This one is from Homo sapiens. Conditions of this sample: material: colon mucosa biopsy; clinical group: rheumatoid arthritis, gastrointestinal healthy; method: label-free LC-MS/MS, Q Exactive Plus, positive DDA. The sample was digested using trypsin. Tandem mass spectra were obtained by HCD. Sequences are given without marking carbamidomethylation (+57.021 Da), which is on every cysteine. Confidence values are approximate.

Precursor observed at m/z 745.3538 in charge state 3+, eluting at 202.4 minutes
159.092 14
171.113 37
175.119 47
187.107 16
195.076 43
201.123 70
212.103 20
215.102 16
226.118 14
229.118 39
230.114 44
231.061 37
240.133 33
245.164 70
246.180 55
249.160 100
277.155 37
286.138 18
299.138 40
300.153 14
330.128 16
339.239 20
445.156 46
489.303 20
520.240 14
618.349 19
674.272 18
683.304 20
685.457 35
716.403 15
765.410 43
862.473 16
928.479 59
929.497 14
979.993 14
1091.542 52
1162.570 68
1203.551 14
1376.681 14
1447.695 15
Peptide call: TQN[+0.9840]DVDIADVAYYFEKDVK (98%)
PTMs: deamidation on N3
Elemental formula: C100H148N22O36
Calculated mass: 2233.0427 Da
Bond coverage: 11 of 18
Protein match: Epithelial cell adhesion molecule (EPCAM, P16422)
Position in protein: 203-221
Organism: Homo sapiens
Order taken from the database: T1-Q2, N3-D6, D9-V10, K16-D17, V18-K19
Peak identities: {"246.180": "y2", "489.303": "y4", "618.349": "y5", "765.410": "y6", "928.479": "y7", "1091.542": "y8", "1162.570": "y9", "1376.681": "y11", "1447.695": "y12", "230.114": "b2", "674.272": "b6", "212.103": "b2-H2O", "286.138": "int. ADV", "300.153": "int. DIA", "330.128": "int. N[+0.9840]DV", "445.156": "int. N[+0.9840]DVD", "520.240": "int. FEKD"}